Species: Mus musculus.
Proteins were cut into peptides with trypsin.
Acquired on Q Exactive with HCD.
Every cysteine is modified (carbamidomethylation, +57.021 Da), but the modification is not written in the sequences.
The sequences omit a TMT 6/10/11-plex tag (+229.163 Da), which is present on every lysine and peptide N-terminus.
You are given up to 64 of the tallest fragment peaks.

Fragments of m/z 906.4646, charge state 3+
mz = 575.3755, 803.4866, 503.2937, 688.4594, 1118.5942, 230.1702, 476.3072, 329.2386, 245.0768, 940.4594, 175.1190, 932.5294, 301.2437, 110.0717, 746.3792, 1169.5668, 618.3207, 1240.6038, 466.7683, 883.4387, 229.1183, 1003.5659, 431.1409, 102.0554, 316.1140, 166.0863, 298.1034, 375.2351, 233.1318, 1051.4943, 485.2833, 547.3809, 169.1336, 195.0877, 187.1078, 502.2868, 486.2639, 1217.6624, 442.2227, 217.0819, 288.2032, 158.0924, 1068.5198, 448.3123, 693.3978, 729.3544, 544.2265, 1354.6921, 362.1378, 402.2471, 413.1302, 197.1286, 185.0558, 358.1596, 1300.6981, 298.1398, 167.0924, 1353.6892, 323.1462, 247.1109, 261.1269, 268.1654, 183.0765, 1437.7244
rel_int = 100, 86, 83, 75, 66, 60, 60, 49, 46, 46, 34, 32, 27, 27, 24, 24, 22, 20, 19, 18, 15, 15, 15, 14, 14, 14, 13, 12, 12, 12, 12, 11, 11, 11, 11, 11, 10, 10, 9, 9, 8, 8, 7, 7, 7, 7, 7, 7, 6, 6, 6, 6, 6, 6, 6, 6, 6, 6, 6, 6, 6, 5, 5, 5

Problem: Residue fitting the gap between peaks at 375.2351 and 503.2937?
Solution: Difference 128.0586, in line with glutamine (Q) (residue mass 128.0586).

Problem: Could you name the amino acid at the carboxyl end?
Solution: R (arginine).

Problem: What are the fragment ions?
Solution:
* 175.1190 = y1 +R
* 288.2032 = y2 +I
* 375.2351 = y3 +S
* 503.2937 = y4 +Q
* 618.3207 = y5 +D
* 746.3792 = y6 +Q
* 883.4387 = y7 +H
* 442.2227 = y7^2+
* 940.4594 = y8 +G
* 1068.5198 = y9 +Q
* 1169.5668 = y10 +T
* 1240.6038 = y11 +A
* 1353.6892 = y12 +I
* 329.2386 = b1 +V
* 476.3072 = b2 +F
* 575.3755 = b3 +V
* 688.4594 = b4 +L
* 803.4866 = b5 +D
* 932.5294 = b6 +E
* 1003.5659 = b7 +A
* 1118.5942 = b8 +D
* 1217.6624 = b9 +V
* 158.0924 = y1-NH3
* 485.2833 = y4-H2O
* 486.2639 = y4-NH3
* 729.3544 = y6-NH3
* 1051.4943 = y9-NH3
* 1300.6981 = b10-CH4SO
* 301.2437 = a1
* 448.3123 = a2
* 547.3809 = a3
* 167.0924 = int GH-CO
* 195.0877 = int GH
* 217.0819 = int DE-CO
* 229.1183 = int LD
* 233.1318 = int M[Oxidation]I-CO
* 245.0768 = int DE
* 247.1109 = int VM[Oxidation]
* 261.1269 = int M[Oxidation]I
* 298.1034 = int DEA-H2O
* 316.1140 = int DEA
* 323.1462 = int QGH
* 358.1596 = int LDE
* 362.1378 = int DVM[Oxidation]
* 431.1409 = int DEAD
* 102.0554 = imm(E)
* 110.0717 = imm(H)
* 230.1702 = intact tag
* 1354.6921 = y12 M+1

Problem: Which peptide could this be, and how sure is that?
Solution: VFVLDEADVM[Oxidation]IATQGHQDQSIR (0.99)

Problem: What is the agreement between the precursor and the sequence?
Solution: The m/z should be 906.4637 in theory, so the error is +1.0 ppm.